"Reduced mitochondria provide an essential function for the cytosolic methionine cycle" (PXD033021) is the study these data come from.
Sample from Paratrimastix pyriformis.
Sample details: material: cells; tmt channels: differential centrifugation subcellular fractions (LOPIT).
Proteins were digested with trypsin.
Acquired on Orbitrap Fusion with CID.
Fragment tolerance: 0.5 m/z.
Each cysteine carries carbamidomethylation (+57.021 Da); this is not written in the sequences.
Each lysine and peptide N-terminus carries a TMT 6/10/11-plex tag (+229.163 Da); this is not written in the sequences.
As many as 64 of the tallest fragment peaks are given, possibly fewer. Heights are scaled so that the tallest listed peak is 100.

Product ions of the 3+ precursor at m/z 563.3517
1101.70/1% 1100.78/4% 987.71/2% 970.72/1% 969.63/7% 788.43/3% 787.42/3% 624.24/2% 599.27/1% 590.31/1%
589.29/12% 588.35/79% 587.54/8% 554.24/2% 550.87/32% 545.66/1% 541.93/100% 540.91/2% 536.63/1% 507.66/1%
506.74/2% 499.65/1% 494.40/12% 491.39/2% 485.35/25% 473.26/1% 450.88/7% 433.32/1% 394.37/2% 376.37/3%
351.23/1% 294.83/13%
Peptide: LPALYLSLPDK
Certainty: 99%
PTMs: only the fixed ones | Chemical formula: C75[13C]8H136N14[15N]2O20 | Theoretical neutral mass: 1687.0326 Da | Explained intensity: 92% | Source protein: Mannosyl-oligosaccharide glucosidase (PAPYR_18, A0ABQ8UWK2) | Location: 227-237 | Species: Paratrimastix pyriformis | Observed mass: 1687.033 Da
Ions assigned:
294.83,y3 2+
376.37,y1
394.37,b5 2+
450.88,b6 2+
485.35,b7-H2O 2+
494.40,b7 2+
541.93,b8-H2O 2+
550.87,b8 2+
588.35,y3
589.29,y3 isotope
624.24,b4
787.42,b5
969.63,b7-H2O
970.72,b7-H2O isotope
987.71,b7
1100.78,b8
1101.70,b8 isotope